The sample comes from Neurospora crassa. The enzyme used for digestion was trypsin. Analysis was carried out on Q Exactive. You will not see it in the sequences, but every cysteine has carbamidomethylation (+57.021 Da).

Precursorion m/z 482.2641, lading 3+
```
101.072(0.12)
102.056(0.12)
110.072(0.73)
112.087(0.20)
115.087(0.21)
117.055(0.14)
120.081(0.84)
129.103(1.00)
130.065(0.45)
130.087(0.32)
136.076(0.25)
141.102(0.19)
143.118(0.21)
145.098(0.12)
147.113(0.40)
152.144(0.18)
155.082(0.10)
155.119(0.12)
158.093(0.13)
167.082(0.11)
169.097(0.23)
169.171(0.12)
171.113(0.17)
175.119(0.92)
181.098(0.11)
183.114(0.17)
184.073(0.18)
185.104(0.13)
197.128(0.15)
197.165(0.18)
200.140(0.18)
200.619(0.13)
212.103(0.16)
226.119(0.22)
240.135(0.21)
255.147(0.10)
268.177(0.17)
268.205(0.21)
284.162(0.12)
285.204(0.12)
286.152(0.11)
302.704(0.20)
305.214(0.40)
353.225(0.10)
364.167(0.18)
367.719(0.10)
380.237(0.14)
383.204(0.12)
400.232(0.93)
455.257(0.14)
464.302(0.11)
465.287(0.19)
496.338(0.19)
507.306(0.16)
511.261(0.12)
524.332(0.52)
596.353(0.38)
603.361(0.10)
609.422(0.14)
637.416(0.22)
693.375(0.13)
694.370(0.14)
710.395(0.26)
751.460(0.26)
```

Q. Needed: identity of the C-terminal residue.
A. Arginine (R).

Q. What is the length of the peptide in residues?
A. Its length is 12 residues.

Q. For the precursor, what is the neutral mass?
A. The calculation (m/z − 1.00728) × 3 returns 1443.770 Da.

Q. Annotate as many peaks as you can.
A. [(175.119, "y1 +R"), (400.232, "y3 +PQ"), (200.619, "y3(2+)"), (285.204, "b2 +KR"), (524.332, "b5 +PAA"), (637.416, "b6 +L"), (751.460, "b7 +N"), (158.093, "y1-NH3"), (286.152, "y2-NH3"), (383.204, "y3-NH3"), (596.353, "y5-H3PO4"), (710.395, "y6-H3PO4"), (268.177, "b2-NH3"), (507.306, "b5-NH3"), (367.719, "b7-NH3(2+)"), (496.338, "a5"), (609.422, "a6"), (240.135, "internal PAA"), (101.072, "immonium Q"), (112.087, "immonium R-NH3")]

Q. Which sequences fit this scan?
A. {"KRPAALNLT[+79.9663]PQR": "99%"}